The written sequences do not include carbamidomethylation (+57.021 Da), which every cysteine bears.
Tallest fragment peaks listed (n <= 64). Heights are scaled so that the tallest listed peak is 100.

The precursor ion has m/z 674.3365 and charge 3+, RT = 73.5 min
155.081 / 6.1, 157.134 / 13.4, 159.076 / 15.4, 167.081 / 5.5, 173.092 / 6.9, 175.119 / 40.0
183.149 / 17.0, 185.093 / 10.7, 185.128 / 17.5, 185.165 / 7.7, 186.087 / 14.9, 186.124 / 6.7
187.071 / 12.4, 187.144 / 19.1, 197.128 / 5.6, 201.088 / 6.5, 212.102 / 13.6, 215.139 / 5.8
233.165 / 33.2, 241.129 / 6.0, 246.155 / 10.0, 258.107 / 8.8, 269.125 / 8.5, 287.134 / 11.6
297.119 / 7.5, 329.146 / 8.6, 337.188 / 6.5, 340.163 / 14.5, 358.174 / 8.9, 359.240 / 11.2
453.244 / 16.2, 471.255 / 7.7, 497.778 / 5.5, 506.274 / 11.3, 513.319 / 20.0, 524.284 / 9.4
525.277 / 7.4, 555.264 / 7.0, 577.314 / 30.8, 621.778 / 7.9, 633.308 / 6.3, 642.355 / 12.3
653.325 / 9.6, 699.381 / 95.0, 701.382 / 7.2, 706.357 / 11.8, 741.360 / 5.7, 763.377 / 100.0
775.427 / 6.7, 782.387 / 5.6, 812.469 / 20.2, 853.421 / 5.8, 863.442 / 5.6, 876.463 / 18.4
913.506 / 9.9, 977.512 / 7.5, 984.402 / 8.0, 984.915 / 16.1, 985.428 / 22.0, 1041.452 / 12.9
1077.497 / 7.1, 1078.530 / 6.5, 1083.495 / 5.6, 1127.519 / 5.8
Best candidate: GAGTALAEQGSTTLGEAM[+15.9949]LAR
Match confidence: 0.99
Next best: none found
Mods: oxidation on M18
Elemental formula: C82H141N25O32S
Calculated mass: 2019.9895 Da
Precursor error: -0.9 ppm
Share of listed intensity explained: 54%
Cleavages seen: 13 of 20
Marked peaks:
y1	175.119
b3	186.087
y2	246.155
int. GEA	258.107
b4-H2O	269.125
b4	287.134
int. AEQ	329.146
b5-H2O	340.163
b5	358.174
y3	359.240
b6-H2O	453.244
b6	471.255
y4	506.274
b7-H2O	524.284
y5	577.314
y6-CH4SO	642.355
b8-H2O	653.325
y7-CH4SO	699.381
y6	706.357
y7	763.377
y8	876.463
y9-CH4SO	913.506
y9	977.512
b13-H2O	1127.519

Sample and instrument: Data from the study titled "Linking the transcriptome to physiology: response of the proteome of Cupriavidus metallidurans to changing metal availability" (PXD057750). Origin (species): Cupriavidus metallidurans CH34. The sample: medium: Tris-buffered mineral salt medium with sodium gluconate. Enzyme used for proteolysis: trypsin. Measured on Orbitrap Exploris 480 (HCD).